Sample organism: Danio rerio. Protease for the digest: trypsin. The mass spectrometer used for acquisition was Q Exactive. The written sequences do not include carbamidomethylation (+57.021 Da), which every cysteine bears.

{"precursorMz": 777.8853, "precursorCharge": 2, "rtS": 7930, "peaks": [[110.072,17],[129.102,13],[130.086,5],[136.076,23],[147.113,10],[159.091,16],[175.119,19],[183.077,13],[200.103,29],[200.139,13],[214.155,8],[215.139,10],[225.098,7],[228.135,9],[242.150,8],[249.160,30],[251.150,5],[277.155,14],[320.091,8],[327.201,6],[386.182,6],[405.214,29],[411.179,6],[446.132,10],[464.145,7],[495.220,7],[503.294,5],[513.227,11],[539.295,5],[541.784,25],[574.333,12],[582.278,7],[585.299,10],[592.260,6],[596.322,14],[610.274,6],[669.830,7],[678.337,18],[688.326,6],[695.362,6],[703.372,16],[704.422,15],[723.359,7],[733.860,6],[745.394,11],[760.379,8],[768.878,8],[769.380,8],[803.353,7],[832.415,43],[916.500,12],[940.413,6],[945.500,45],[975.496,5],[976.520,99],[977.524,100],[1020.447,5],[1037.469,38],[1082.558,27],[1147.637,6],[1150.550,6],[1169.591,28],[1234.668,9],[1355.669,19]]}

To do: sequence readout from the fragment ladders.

The 2+ precursor ion, m/z 777.8853, has neutral mass 1553.756 Da.

Stepping through the y ions from the C-terminus, beginning from water plus a proton (19.018):
y1 175.119: +156.101 = R
y(n) 503.294: +328.175 = an unassigned stretch
y(n) 574.333: +71.039 = A
y(n) 703.372: +129.039 = E
y(n) 832.415: +129.043 = E
y(n) 945.500: +113.085 = L/I
y(n) 1082.558: +137.058 = H
y(n) 1169.591: +87.033 = S
y(n) 1355.669: +186.078 = W
From the last y ion to the intact peptide (MH+): 199.09 = a gap that could be A + Q

Start at 1.007 (a proton) and follow the b series from the N-terminus:
b2 200.103: +199.096 = a gap that could be A + Q
b3 386.182: +186.079 = W
b5 610.274: +224.092 = a gap that could be H + S
b6 723.359: +113.085 = L/I

From these steps alone: [199.096]WSHLEEA[328.175]R. Mass does not tell L from I, so L stands for either.

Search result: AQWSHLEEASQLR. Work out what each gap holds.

199.096 = AQ (calculated 199.096)
328.175 = SQL (calculated 328.175)
The whole peptide comes to 1553.759 Da, against 1553.756 measured.

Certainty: 0.99
Ions assigned: 110.072 [immonium H] | 159.091 [immonium W] | 175.119 [y1] | 183.077 [b2-NH3] | 200.103 [b2] | 386.182 [b3] | 411.179 [internal-WSH] | 503.294 [y4] | 541.784 [y9^2] | 574.333 [y5] | 582.278 [a5] | 585.299 [y10^2] | 592.260 [b5-H2O] | 610.274 [b5] | 669.830 [y11-NH3^2] | 678.337 [y11^2] | 695.362 [a6] | 703.372 [y6] | 723.359 [b6] | 733.860 [y12-NH3^2] | 768.878 [precursor-H2O^2] | 769.380 [precursor-NH3^2] | 832.415 [y7] | 945.500 [y8] | 1082.558 [y9] | 1169.591 [y10] | 1355.669 [y11]